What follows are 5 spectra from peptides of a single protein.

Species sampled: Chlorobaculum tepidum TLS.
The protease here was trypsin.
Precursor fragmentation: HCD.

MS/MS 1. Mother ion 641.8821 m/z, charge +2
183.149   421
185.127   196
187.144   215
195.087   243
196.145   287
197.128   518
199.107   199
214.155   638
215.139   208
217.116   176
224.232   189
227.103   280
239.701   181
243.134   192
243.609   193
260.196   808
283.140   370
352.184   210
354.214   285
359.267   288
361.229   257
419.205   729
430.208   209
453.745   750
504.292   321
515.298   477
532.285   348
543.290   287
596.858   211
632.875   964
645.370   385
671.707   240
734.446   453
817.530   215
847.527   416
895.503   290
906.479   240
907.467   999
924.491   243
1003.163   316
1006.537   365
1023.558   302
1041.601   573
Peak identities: 260.196 is y2 +LK; 359.267 is y3 +V; 734.446 is y6 +LFD; 847.527 is y7 +I; 1041.601 is y9 +GH; 924.491 is b8; 1023.558 is b9 +V; 419.205 is b4-NH3; 532.285 is b5-NH3; 645.370 is b6-NH3; 906.479 is b8-H2O; 907.467 is b8-NH3; 453.745 is b8-H2O^2; 1006.537 is b9-NH3; 214.155 is a2; 632.875 is p-H2O^2; 195.087 is internal GH
Possible sequences:
* QLGHILFDVLK (98%)

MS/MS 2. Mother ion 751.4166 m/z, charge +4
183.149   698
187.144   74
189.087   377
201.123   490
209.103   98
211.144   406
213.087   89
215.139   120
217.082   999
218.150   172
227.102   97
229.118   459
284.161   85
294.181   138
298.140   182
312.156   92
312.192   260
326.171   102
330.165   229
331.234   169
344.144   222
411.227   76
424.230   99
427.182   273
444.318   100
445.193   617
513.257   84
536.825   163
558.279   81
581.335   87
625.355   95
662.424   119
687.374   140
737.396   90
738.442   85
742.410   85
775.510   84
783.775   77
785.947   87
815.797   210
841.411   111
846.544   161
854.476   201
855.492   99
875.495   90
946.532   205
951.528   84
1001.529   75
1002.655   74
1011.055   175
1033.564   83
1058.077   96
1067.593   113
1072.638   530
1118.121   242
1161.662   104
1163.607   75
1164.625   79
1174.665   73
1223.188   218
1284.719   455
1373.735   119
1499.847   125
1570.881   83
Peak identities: 218.150 is y2 +AK; 331.234 is y3 +L; 444.318 is y4 +L; 662.424 is y6 +FA; 775.510 is y7 +L; 846.544 is y8 +A; 1072.638 is y10 +PE; 536.825 is y10^2; 1284.719 is y12 +PD; 1499.847 is y14 +SK; 1570.881 is y15 +A; 785.947 is y15^2; 854.476 is y16^2 +H; 946.532 is y18^2 +AL; 1011.055 is y19^2 +E; 1067.593 is y20^2 +L; 1118.121 is y21^2 +T; 1174.665 is y22^2 +L; 1223.188 is y23^2 +P; 815.797 is y23^3; 217.082 is b2 +TD; 330.165 is b3 +L; 445.193 is b4 +D; 558.279 is b5 +L; 201.123 is y2-NH3; 312.156 is b3-H2O; 427.182 is b4-H2O; 1164.625 is b11-H2O; 189.087 is a2; 183.149 is internal LP-CO; 187.144 is internal LT-CO; 209.103 is internal HA; 211.144 is internal LP; 213.087 is internal PD; 215.139 is internal LT; 227.102 is internal PE; 229.118 is internal DL; 294.181 is internal PLT-H2O; 298.140 is internal PEA; 312.192 is internal PLT; 326.171 is internal DLP; 344.144 is internal DLD; 411.227 is internal PEAL; 424.230 is internal HASK; 625.355 is internal PLTLEA
Possible sequences:
* TDLDLPLTLEALHASKPDPEALFALLAK (99%)

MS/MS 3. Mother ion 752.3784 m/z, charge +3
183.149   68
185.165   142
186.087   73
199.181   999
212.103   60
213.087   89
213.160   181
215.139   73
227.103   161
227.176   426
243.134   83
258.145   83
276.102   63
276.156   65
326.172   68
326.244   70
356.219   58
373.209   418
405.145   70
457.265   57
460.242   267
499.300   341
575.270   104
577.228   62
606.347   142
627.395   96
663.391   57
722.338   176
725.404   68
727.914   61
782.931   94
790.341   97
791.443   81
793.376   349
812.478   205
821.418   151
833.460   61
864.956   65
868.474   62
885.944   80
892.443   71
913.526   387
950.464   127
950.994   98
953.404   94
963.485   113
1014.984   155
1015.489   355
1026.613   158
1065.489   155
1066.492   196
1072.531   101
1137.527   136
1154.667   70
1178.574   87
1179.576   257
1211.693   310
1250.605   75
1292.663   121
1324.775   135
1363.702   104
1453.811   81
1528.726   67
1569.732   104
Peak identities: 276.156 is y2 +EK; 373.209 is y3 +P; 460.242 is y4 +S; 575.270 is y5 +D; 722.338 is y6 +F; 793.376 is y7 +A; 892.443 is y8 +V; 963.485 is y9 +A; 885.944 is y15^2; 950.464 is y16^2 +E; 1014.984 is y17^2 +E; 227.176 is b2 +II; 356.219 is b3 +E; 1179.576 is b9; 1292.663 is b10 +L; 1363.702 is b11 +A; 258.145 is y2-H2O; 199.181 is a2; 213.087 is internal PD; 215.139 is internal IE-CO; 227.103 is internal PE; 243.134 is internal IE; 1015.489 is y17^2+i
Possible sequences:
* IIEEYRPDYLAVAFDSPEK (99%)
Likely interfering peptide: LLETAM(+15.99)QELGQITGQKPQVR, 3+, precursor 752.74. Ions: 457.265 is b4; 499.300 is y4; 627.395 is y5; 812.478 is y7; 913.526 is y8; 1026.613 is y9; 1154.667 is y10; 1211.693 is y11; 1324.775 is y12; 1453.811 is y13

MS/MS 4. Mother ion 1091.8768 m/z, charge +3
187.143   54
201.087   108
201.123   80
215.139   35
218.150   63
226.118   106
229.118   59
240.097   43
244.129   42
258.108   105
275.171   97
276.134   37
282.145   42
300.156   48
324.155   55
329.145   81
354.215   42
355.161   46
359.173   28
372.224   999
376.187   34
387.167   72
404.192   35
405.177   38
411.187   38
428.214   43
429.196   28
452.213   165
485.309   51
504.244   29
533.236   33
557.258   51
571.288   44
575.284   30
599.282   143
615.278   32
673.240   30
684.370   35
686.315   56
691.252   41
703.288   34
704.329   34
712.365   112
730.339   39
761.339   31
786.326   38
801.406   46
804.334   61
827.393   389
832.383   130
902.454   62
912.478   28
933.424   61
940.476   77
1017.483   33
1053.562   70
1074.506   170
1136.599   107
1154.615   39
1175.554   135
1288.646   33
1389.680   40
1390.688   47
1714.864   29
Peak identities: 218.150 is y2 +AK; 275.171 is y3 +G; 372.224 is y4 +P; 485.309 is y5 +I; 801.406 is y8 +SDN; 902.454 is y9 +T; 1017.483 is y10 +D; 1074.506 is y11 +G; 1175.554 is y12 +T; 1288.646 is y13 +L; 1389.680 is y14 +T; 229.118 is b2 +EV; 300.156 is b3 +A; 429.196 is b4 +E; 557.258 is b5 +Q; 704.329 is b6 +F; 761.339 is b7 +G; 832.383 is b8 +A; 354.215 is y4-H2O; 282.145 is b3-H2O; 411.187 is b4-H2O; 686.315 is b6-H2O; 201.123 is a2; 187.143 is internal LT-CO; 201.087 is internal AE; 215.139 is internal LT; 226.118 is internal GAP; 240.097 is internal EQ-H2O; 258.108 is internal EQ; 276.134 is internal QF; 324.155 is internal PPE; 329.145 is internal AEQ; 355.161 is internal PEQ; 376.187 is internal FID; 387.167 is internal EQF-H2O; 404.192 is internal QFGA; 405.177 is internal EQF; 428.214 is internal VAEQ; 452.213 is internal PPEQ; 504.244 is internal QFID; 599.282 is internal PPEQF; 712.365 is internal PPEQFI; 730.339 is internal PEQFID; 1390.688 is y14+i
Possible sequences:
* EVAEQFGAPPEQFIDLLTLTGDTSDNIPGAK (99%)

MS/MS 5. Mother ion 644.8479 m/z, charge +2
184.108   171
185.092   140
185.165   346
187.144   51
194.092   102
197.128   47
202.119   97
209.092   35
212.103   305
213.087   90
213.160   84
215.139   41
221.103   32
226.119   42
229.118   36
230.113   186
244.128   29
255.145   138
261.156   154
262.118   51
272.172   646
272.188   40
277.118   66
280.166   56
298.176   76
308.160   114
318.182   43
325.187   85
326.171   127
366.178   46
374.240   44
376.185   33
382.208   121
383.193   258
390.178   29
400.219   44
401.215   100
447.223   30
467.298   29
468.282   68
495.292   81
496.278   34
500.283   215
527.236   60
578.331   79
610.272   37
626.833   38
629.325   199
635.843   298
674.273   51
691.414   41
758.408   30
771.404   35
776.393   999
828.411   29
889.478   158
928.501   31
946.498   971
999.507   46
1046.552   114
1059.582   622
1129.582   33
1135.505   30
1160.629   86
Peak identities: 272.172 is y2 +PR; 401.215 is y3 +E; 500.283 is y4 +V; 629.325 is y5 +E; 776.393 is y6 +F; 889.478 is y7 +I; 946.498 is y8 +G; 1059.582 is y9 +I; 1160.629 is y10 +T; 230.113 is b2 +QT; 400.219 is b4 +IG; 255.145 is y2-NH3; 212.103 is b2-H2O; 213.087 is b2-NH3; 325.187 is b3-H2O; 326.171 is b3-NH3; 382.208 is b4-H2O; 383.193 is b4-NH3; 495.292 is b5-H2O; 496.278 is b5-NH3; 771.404 is b7-H2O; 999.507 is b9-H2O; 202.119 is a2; 635.843 is p-H2O^2; 187.144 is internal TI-CO; 197.128 is internal TI-H2O; 215.139 is internal TI; 229.118 is internal EV; 277.118 is internal FE; 318.182 is internal GIF; 376.185 is internal FEV; 447.223 is internal GIFE
Possible sequences:
* QTIGIFEVEPR (99%)
Likely interfering peptide: VIFNQHM(+15.99)PEEIGFINK, 3+, precursor 644.66. Ions: 213.160 is b2; 261.156 is y2; 374.240 is y3; 578.331 is y5; 691.414 is y6; 1046.552 is y9

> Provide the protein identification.
DNA polymerase I (polA, Q8KBW5).

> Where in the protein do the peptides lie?
IIEEYRPDYLAVAFDSPEK (79-97), EVAEQFGAPPEQFIDLLTLTGDTSDNIPGAK (197-227), TDLDLPLTLEALHASKPDPEALFALLAK (280-307), QTIGIFEVEPR (502-512), QLGHILFDVLK (605-615).

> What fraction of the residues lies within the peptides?
Covered: 100 of 950 residues = 11%.